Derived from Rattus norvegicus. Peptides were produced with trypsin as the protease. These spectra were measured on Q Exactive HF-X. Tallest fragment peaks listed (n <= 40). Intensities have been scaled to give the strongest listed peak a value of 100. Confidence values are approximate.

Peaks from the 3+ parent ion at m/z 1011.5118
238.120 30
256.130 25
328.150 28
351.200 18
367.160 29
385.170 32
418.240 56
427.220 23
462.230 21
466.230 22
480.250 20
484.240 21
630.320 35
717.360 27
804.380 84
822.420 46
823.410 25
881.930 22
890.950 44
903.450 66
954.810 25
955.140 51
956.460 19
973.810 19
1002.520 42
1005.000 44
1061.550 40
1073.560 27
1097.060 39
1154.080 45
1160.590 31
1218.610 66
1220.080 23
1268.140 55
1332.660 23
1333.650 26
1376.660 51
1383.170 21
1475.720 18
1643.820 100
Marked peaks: [(238.120, "internal GPT-H2O"), (256.130, "internal GPT"), (328.150, "internal PTE"), (351.200, "b4-H2O"), (385.170, "internal GPTE"), (418.240, "y3"), (427.220, "internal PTEV"), (480.250, "b5-H2O"), (484.240, "internal PAVSE"), (630.320, "y5"), (717.360, "y6"), (804.380, "y7"), (822.420, "y16^2"), (881.930, "y17-H2O^2"), (890.950, "y17^2"), (903.450, "y8"), (954.810, "y27^3"), (955.140, "y27^3 iso1"), (973.810, "y28^3"), (1002.520, "y9"), (1005.000, "y19^2"), (1061.550, "y20^2"), (1073.560, "y10"), (1097.060, "y21^2"), (1154.080, "y22^2"), (1160.590, "y11"), (1218.610, "y23^2"), (1268.140, "y24^2"), (1332.660, "y25^2"), (1376.660, "y13"), (1383.170, "y26^2"), (1475.720, "y14"), (1643.820, "y16")]
Top hit: IGPTEVENALVEHPAVSESAVVSSPDKDR (firm)
Modified residues: none | Formula: C129H210N36O48 | Calculated mass: 3031.5098 Da | Error: +1.2 ppm | Intensity explained: 89% | Source protein: medium-chain acyl-CoA ligase (Acsm1, A0A0G2K125) | Residues: 559-587 | Protein's organism: Rattus norvegicus | Order not fixed by the main ion series: V11-E12, P14-A15, S17-E18, P25-D26, K27-R29